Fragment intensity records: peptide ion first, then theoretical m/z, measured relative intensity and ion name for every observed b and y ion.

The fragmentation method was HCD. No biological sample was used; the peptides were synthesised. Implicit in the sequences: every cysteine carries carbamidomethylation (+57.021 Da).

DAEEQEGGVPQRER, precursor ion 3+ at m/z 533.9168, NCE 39
175.119 73 y1
187.071 100 b2
316.114 18 b3
343.191 53 y5++
392.725 12 y6++
449.746 91 y8++
514.268 87 y9++
578.297 91 y10++
642.818 96 y11++
685.374 20 y5
707.339 78 y12++

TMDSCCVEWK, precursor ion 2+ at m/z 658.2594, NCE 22
147.113 10 y1
233.095 40 b2
333.192 17 y2
348.122 17 b3
435.154 4 b4
441.186 1 y6++
462.235 13 y3
542.215 6 y8++
561.303 2 y4
595.185 1 b5
607.736 10 y9++
721.334 10 y5
854.284 6 b7
881.364 10 y6
968.396 24 y7
983.327 6 b8
1083.423 100 y8
1169.406 6 b9
1214.464 2 y9

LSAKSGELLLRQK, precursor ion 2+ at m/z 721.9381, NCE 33
147.113 4 y1
201.123 9 b2
272.160 2 b3
275.171 3 y2
400.255 9 b4
431.272 12 y3
478.798 1 y8++
487.287 12 b5
522.314 8 y9++
544.357 14 y4
584.856 5 b11++
586.362 33 y10++
621.880 31 y11++
648.885 7 b12++
657.441 16 y5
665.396 33 y12++
673.352 5 b7
770.525 18 y6
786.436 4 b8
899.567 10 y7
956.589 41 y8
1012.604 2 b10
1043.621 100 y9
1168.705 4 b11
1171.716 11 y10
1242.753 7 y11
1296.763 1 b12
1329.785 2 y12

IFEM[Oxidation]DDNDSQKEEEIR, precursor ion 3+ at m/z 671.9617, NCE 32
175.119 40 y1
261.160 64 b2
288.203 56 y2
390.202 16 b3
417.246 15 y3
509.762 18 y8++
546.288 39 y4
624.297 44 y10++
675.331 60 y5
681.810 46 y11++
739.324 82 y12++
803.426 37 y6
812.841 76 y13++
877.363 100 y14++
931.484 11 y7
950.897 59 y15++
1018.516 34 y8
1133.543 14 y9
1247.586 11 y10

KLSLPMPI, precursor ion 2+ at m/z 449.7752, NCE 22
132.102 1 y1
229.155 100 y2
242.186 1 b2
270.181 2 b5++
329.218 1 b3
335.701 1 b6++
360.195 1 y3
384.228 4 b7++
442.302 7 b4
457.248 3 y4
539.355 4 b5
570.332 1 y5
670.396 81 b6
767.448 1 b7

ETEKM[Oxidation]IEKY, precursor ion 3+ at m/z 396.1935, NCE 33
182.081 95 y1
231.098 11 b2
310.176 100 y2
414.220 24 y6++
439.219 63 y3
478.742 7 y7++
529.265 7 y8++
552.303 31 y4
699.338 17 y5
748.355 3 b6
827.433 5 y6

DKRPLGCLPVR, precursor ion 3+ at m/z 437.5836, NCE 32
175.119 19 y1
186.124 13 y3++
200.619 1 b3++
242.666 1 y4++
244.129 1 b2
249.145 1 b4++
274.187 5 y2
305.687 2 b5++
322.681 1 y5++
334.198 2 b6++
371.240 100 y3
414.213 12 b7++
456.260 2 y8++
470.755 5 b8++
484.324 17 y4
497.283 1 b4
519.282 1 b9++
534.311 19 y9++
598.358 2 y10++
610.367 3 b5
644.355 7 y5
667.389 5 b6
701.376 10 y6
814.460 1 y7
827.419 4 b7
911.513 1 y8
940.503 2 b8

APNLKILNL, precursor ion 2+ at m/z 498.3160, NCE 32
132.102 40 y1
169.097 33 b2
246.145 45 y2
283.140 18 b3
319.205 2 b6++
359.229 6 y3
396.224 28 b4
462.797 100 y8++
472.313 3 y4
524.319 21 b5
600.408 34 y5
637.403 40 b6
713.492 30 y6
750.487 34 b7
827.535 58 y7
864.530 13 b8
924.588 8 y8

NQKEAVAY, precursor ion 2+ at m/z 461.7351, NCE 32
182.081 100 y1
243.109 11 b2
253.118 41 y2
286.145 2 b5++
371.198 5 b7++
371.204 5 b3
500.246 7 b4
571.283 24 b5
670.352 22 b6
680.361 13 y6
741.389 10 b7
808.420 2 y7

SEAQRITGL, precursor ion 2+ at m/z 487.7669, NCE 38
132.102 22 y1
189.123 25 y2
217.082 55 b2
286.643 3 b5++
288.119 4 b3
290.171 6 y3
379.730 1 y7++
403.255 1 y4
416.178 2 b4
422.220 1 b8++
559.356 18 y5
572.279 29 b5
685.363 4 b6
687.415 24 y6
758.452 100 y7
786.410 3 b7
843.432 4 b8
887.495 3 y8

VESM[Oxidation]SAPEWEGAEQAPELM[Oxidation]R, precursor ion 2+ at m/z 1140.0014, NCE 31
175.119 9 y1
229.118 8 b2
316.150 7 b3
322.154 8 y2
435.238 8 y3
463.186 5 b4
550.218 5 b5
564.281 2 y4
621.255 15 b6
661.334 70 y5
716.830 2 y12++
732.371 25 y6
829.878 25 y14++
847.350 4 b8
860.429 16 y7
865.396 4 y15++
989.472 17 y8
1025.946 2 y18++
1033.430 3 b9
1060.509 7 y9
1117.531 46 y10
1162.472 4 b10
1246.573 25 y11
1432.653 19 y12
1561.695 4 y13
1658.748 100 y14
1729.785 6 y15
1816.817 5 y16